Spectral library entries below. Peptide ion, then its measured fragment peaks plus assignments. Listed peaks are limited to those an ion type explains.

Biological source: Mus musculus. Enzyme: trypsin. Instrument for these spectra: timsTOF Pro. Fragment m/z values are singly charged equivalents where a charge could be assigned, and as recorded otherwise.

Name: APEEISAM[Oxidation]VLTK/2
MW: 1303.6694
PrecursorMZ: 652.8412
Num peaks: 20
259.091 6 internal EE
298.139 11 b3
356.144 18 internal PEE
427.180 11 b4
469.226 7 internal PEEI
512.268 17 a5
540.269 15 b5
607.346 14 y5
627.297 6 b6
643.834 8 prec-18^2
678.382 18 y6
701.420 17 y7-64
765.414 65 y7
878.497 28 y8
943.543 9 y9-64
1007.539 22 y9
1057.521 4 b10
1136.584 13 y10
1215.627 16 y11-18
1233.637 100 y11
Estimated confidence: confident